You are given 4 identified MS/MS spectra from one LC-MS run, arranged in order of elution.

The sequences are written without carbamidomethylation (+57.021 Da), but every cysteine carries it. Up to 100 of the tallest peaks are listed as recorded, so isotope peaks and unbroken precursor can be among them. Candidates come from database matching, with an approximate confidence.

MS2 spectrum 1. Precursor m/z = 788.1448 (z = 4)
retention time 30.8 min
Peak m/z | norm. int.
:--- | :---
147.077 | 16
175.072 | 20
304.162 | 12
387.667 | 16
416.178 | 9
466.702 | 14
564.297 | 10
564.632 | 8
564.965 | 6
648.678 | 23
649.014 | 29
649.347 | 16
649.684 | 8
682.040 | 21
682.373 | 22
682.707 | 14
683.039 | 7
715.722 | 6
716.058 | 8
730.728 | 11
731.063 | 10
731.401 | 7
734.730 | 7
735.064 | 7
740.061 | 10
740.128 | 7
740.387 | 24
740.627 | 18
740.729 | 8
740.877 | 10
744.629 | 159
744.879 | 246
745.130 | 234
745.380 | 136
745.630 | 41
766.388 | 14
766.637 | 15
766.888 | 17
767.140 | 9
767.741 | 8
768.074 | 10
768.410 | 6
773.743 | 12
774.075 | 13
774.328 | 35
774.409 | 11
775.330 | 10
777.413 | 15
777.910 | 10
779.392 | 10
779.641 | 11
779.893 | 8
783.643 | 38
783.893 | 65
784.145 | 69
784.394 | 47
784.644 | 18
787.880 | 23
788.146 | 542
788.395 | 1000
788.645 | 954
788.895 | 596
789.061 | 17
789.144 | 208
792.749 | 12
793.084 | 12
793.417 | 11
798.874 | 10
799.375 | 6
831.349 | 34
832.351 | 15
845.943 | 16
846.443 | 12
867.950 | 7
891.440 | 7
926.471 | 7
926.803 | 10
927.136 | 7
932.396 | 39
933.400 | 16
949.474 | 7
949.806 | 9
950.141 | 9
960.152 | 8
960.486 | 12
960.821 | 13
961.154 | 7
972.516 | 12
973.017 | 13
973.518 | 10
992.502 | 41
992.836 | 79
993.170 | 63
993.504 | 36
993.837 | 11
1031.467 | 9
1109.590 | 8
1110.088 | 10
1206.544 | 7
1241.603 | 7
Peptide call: SSPTTELRCSSPGVHAIKPIVTGPDEEER
Assignment confidence: 0.99
Could also be: none
Chemical formula: C132H217N39O48S; Matched intensity: 86%; Order taken from the database: T5-S11, P12-V14, A16-K18, P19-I20, P24-E27, E28-R29
Explained peaks: 147.077: a(2), 175.072: b(2), 304.162: y(2), 387.667: y(6)^2, 416.178: y(7)^2, 466.702: y(8)^2, 564.297: y(15)^3, 564.632: y(15)^3 13C, 564.965: y(15)^3 13C2, 648.678: y(18)^3, 649.014: y(18)^3 13C, 649.347: y(18)^3 13C2, 649.684: y(18)^3 13C3, 740.061: b(21)^3, 744.629: y(27)^4, 744.879: y(27)^4 13C, 745.130: y(27)^4 13C2, 745.380: y(27)^4 13C3, 766.388: y(28)^4, 766.637: y(28)^4 13C, 766.888: y(28)^4 13C2, 767.140: y(28)^4 13C3, 773.743: b(22)^3, 774.075: b(22)^3 13C, 774.328: y(6), 774.409: b(22)^3 13C2, 775.330: y(6) 13C, 777.413: y(14)^2, 777.910: y(14)^2 13C, 783.643: parent-H2O^4, 783.893: parent-NH3^4, 784.145: parent-NH3^4 13C, 784.394: parent-NH3^4 13C2, 784.644: parent-NH3^4 13C3, 788.146: parent^4, 788.395: parent^4 13C, 788.645: parent^4 13C2, 788.895: parent^4 13C3, 792.749: b(23)^3, 793.084: b(23)^3 13C, 793.417: b(23)^3 13C2, 798.874: b(15)^2, 799.375: b(15)^2 13C, 831.349: y(7), 832.351: y(7) 13C, 845.943: y(15)^2, 846.443: y(15)^2 13C, 926.471: y(25)^3, 926.803: y(25)^3 13C, 927.136: y(25)^3 13C2, 932.396: y(8), 933.400: y(8) 13C, 949.474: b(27)^3, 949.806: b(27)^3 13C, 950.141: b(27)^3 13C2, 960.152: y(26)^3, 960.486: y(26)^3 13C, 960.821: y(26)^3 13C2, 961.154: y(26)^3 13C3, 972.516: y(18)^2, 973.017: y(18)^2 13C, 973.518: y(18)^2 13C2, 1031.467: y(9), 1109.590: b(21)^2, 1110.088: b(21)^2 13C, 1206.544: b(11), 1241.603: y(11)

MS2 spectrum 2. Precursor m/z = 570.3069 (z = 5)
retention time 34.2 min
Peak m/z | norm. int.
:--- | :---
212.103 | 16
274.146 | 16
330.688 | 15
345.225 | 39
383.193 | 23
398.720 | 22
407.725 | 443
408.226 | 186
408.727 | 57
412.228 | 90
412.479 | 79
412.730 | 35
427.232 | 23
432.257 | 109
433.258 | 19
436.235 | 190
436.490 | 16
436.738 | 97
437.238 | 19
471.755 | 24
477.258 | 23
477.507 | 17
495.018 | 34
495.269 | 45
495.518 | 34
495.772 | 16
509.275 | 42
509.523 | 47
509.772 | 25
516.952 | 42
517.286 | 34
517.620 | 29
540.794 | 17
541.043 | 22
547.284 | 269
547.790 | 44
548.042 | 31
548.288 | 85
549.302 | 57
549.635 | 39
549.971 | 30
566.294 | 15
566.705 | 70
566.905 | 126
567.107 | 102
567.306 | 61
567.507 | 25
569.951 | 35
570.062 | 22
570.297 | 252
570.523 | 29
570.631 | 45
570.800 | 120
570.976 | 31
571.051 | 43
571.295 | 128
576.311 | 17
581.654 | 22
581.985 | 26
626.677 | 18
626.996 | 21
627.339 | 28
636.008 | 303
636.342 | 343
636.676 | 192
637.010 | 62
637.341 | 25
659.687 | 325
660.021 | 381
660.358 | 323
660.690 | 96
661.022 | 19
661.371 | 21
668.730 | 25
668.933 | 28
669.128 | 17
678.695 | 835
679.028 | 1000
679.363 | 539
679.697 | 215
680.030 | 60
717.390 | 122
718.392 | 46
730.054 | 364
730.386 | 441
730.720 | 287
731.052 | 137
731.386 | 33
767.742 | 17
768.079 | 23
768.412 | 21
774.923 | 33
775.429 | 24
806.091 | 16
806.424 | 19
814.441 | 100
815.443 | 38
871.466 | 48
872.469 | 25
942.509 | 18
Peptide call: PPSAAAAHGPHALRTLPPYAGPGLDSGLR
Assignment confidence: 0.90
Could also be: none
Chemical formula: C127H199N39O36; Matched intensity: 84%; Order taken from the database: P1-A7, H8-L16, G27-R29
Explained peaks: 212.103: internal GPG, 274.146: y(5)^2, 330.688: y(6)^2, 345.225: y(3), 383.193: internal PGLD, 398.720: y(8)-H2O^2, 407.725: y(8)^2, 408.226: y(8)^2 13C, 408.727: y(8)^2 13C2, 427.232: y(9)-H2O^2, 432.257: y(4), 433.258: y(4) 13C, 436.235: y(9)^2, 436.738: y(9)^2 13C, 437.238: y(9)^2 13C2, 471.755: y(10)^2, 516.952: b(16)^3, 517.286: b(16)^3 13C, 517.620: b(16)^3 13C2, 547.284: y(5), 548.288: y(5) 13C, 549.302: b(17)^3, 549.635: b(17)^3 13C, 549.971: b(17)^3 13C2, 566.294: b(7), 566.705: parent-H2O^5, 566.905: parent-NH3^5, 567.107: parent-NH3^5 13C, 567.306: parent-NH3^5 13C2, 567.507: parent-NH3^5 13C3, 581.654: b(18)^3, 581.985: b(18)^3 13C, 636.008: b(19)^3, 636.342: b(19)^3 13C, 636.676: b(19)^3 13C2, 637.010: b(19)^3 13C3, 659.687: b(20)^3, 660.021: b(20)^3 13C, 660.358: b(20)^3 13C2, 660.690: b(20)^3 13C3, 678.695: b(21)^3, 679.028: b(21)^3 13C, 679.363: b(21)^3 13C2, 679.697: b(21)^3 13C3, 717.390: y(7), 718.392: y(7) 13C, 730.054: b(23)^3, 730.386: b(23)^3 13C, 730.720: b(23)^3 13C2, 731.052: b(23)^3 13C3, 767.742: b(24)^3, 768.079: b(24)^3 13C, 768.412: b(24)^3 13C2, 774.923: b(16)^2, 775.429: b(16)^2 13C, 806.091: b(25)^3, 806.424: b(25)^3 13C, 814.441: y(8), 815.443: y(8) 13C, 871.466: y(9), 872.469: y(9) 13C, 942.509: y(10)

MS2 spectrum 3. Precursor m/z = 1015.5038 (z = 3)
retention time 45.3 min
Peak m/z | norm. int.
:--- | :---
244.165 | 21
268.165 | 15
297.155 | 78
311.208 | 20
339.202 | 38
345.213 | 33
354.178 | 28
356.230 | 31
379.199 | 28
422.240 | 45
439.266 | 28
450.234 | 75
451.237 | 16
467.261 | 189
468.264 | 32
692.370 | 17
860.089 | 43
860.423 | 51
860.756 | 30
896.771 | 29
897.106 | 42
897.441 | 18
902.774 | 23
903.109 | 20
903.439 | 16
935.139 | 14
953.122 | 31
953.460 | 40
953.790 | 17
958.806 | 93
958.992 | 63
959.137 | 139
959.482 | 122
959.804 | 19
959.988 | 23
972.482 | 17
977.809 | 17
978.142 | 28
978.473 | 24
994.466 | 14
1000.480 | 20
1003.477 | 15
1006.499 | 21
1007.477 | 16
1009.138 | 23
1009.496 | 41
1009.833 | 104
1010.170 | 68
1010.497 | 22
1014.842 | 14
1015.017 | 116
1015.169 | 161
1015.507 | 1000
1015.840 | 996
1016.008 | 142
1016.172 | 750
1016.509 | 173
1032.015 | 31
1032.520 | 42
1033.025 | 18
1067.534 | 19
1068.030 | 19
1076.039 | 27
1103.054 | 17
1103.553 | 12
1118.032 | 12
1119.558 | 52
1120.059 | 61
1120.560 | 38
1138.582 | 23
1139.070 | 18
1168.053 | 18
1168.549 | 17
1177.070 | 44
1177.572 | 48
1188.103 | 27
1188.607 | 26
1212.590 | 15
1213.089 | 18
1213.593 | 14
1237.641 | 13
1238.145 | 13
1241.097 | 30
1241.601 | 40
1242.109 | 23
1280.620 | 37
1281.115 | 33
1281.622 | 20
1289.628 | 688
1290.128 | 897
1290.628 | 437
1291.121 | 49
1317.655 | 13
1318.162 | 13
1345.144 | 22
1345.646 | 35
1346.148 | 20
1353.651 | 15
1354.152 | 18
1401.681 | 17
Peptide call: LGPAQPGADSSFPPALAEGYRYPELDTPK
Assignment confidence: 0.90
Could also be: none
Chemical formula: C138H206N34O44; Matched intensity: 82%; Order taken from the database: S11-F12, P13-D26, P28-K29
Explained peaks: 244.165: y(2), 268.165: b(3), 297.155: internal PAQ, 311.208: a(4), 339.202: b(4), 345.213: y(3), 354.178: internal GPAQ, 439.266: a(5), 450.234: b(5)-NH3, 451.237: b(5)-NH3 13C, 467.261: b(5), 468.264: b(5) 13C, 692.370: b(8), 958.806: y(27)^3, 958.992: y(17)^2, 959.137: y(27)^3 13C, 977.809: y(28)^3, 978.142: y(28)^3 13C, 978.473: y(28)^3 13C2, 1009.496: parent-H2O^3, 1009.833: parent-NH3^3, 1010.170: parent-NH3^3 13C, 1010.497: parent-NH3^3 13C2, 1015.507: parent^3, 1015.840: parent^3 13C, 1016.172: parent^3 13C2, 1016.509: parent^3 13C3, 1067.534: y(19)-NH3^2, 1068.030: y(19)-NH3^2 13C, 1076.039: y(19)^2, 1119.558: y(20)^2, 1120.059: y(20)^2 13C, 1120.560: y(20)^2 13C2, 1177.070: y(21)^2, 1177.572: y(21)^2 13C, 1212.590: y(22)^2, 1213.089: y(22)^2 13C, 1213.593: y(22)^2 13C2, 1241.097: y(23)^2, 1241.601: y(23)^2 13C, 1242.109: y(23)^2 13C2, 1280.620: y(24)-H2O^2, 1281.115: y(24)-H2O^2 13C, 1281.622: y(24)-H2O^2 13C2, 1289.628: y(24)^2, 1290.128: y(24)^2 13C, 1290.628: y(24)^2 13C2, 1291.121: y(24)^2 13C3, 1345.144: y(25)-NH3^2, 1345.646: y(25)-NH3^2 13C, 1346.148: y(25)-NH3^2 13C2, 1353.651: y(25)^2, 1354.152: y(25)^2 13C

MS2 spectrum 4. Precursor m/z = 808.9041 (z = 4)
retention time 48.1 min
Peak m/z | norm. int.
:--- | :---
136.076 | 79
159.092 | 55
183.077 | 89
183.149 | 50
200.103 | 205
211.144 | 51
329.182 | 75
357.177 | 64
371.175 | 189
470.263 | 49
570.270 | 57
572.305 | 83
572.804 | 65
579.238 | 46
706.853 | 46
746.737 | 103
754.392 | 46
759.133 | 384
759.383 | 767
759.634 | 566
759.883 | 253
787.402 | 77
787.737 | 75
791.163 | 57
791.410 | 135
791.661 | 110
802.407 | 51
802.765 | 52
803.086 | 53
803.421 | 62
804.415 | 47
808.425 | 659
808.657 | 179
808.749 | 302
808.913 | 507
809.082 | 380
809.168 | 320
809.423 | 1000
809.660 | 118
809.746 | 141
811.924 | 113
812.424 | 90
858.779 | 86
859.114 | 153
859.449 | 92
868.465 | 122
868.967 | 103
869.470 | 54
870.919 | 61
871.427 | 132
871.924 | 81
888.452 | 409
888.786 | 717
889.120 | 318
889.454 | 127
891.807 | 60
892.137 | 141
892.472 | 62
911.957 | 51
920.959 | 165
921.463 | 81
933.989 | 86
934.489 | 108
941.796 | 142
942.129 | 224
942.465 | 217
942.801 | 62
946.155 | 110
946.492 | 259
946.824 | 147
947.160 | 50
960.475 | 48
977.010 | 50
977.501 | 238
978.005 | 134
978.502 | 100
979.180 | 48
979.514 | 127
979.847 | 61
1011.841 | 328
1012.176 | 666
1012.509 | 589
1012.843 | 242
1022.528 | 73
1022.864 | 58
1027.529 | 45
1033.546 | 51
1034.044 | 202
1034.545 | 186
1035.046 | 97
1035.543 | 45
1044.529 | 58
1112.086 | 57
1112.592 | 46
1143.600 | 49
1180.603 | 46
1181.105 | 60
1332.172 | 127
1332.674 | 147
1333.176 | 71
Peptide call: AQPLCPPLSESWMLSAAWGPTRRPPPSDK
Assignment confidence: 0.90
Could also be: none
Chemical formula: C144H222N40O41S2; Matched intensity: 47%; Order taken from the database: A1-Q2, P3-L4, P6-W12, S15-K29
Explained peaks: 159.092: immonium W, 183.077: b(2)-NH3, 200.103: b(2), 371.175: internal PLC, 570.270: b(5), 759.133: y(27)^4, 759.383: y(27)^4 13C, 759.634: y(27)^4 13C2, 759.883: y(27)^4 13C3, 811.924: y(15)^2, 812.424: y(15)^2 13C, 868.465: y(16)^2, 868.967: y(16)^2 13C, 869.470: y(16)^2 13C2, 888.452: y(24)^3, 888.786: y(24)^3 13C, 889.120: y(24)^3 13C2, 889.454: y(24)^3 13C3, 933.989: y(17)^2, 934.489: y(17)^2 13C, 941.796: y(25)^3, 942.129: y(25)^3 13C, 942.465: y(25)^3 13C2, 942.801: y(25)^3 13C3, 1011.841: y(27)^3, 1012.176: y(27)^3 13C, 1012.509: y(27)^3 13C2, 1012.843: y(27)^3 13C3, 1332.172: y(24)^2, 1332.674: y(24)^2 13C, 1333.176: y(24)^2 13C2

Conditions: Sample details: run type: standard. Fragmented by HCD. The sample consists of synthetic peptides.